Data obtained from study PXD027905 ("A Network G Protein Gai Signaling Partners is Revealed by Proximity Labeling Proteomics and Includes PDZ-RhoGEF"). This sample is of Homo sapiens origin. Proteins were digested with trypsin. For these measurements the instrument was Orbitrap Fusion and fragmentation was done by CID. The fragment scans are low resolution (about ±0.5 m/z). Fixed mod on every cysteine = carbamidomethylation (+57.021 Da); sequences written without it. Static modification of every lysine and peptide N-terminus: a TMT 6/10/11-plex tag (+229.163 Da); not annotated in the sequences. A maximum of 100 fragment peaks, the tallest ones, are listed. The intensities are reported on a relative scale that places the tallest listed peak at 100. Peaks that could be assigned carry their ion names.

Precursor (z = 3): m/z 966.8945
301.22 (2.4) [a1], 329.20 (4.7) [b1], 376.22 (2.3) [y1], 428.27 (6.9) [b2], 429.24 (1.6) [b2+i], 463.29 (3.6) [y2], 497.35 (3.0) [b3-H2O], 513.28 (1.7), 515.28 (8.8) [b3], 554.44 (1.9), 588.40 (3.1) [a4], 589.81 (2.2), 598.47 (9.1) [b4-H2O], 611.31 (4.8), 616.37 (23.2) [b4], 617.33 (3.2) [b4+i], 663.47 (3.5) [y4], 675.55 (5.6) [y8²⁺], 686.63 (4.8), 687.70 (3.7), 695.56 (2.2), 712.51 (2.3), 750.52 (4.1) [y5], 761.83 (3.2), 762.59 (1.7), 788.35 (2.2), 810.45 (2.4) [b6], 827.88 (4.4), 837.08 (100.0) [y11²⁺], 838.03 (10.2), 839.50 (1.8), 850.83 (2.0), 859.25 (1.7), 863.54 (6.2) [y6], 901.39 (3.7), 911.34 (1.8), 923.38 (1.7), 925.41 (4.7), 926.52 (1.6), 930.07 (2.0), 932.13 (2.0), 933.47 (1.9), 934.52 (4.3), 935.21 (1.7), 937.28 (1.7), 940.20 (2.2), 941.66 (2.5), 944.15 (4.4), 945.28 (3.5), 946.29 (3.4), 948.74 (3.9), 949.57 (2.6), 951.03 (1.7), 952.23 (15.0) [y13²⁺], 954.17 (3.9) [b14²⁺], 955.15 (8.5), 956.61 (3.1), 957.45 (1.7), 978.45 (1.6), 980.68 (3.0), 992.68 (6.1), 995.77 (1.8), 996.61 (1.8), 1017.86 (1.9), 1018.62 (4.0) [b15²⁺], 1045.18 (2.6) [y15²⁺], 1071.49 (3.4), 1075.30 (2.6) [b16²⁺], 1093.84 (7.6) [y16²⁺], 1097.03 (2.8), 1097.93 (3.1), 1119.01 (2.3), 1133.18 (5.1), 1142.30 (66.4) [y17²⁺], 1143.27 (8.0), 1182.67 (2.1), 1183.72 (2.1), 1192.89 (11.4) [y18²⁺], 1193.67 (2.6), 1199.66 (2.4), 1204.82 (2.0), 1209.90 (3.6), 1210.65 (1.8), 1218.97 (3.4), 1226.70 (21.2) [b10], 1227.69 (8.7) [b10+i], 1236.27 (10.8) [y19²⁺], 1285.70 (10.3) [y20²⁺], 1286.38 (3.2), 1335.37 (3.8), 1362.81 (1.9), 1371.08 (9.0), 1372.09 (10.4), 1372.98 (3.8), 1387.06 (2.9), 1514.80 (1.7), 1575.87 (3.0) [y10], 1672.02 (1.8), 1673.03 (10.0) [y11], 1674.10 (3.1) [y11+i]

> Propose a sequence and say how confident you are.
1. VVSTPPSVTEPPEKELSTVSK (confident)

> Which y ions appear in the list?
y1, y2, y4, y5, y6, y8, y10, y11, y13, y15, y16, y17, y18, y19 and y20.

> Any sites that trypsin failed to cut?
1, C-terminal to K14.

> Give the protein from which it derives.
A-kinase anchor protein 1, mitochondrial (AKAP1, Q92667), residues 67 to 87.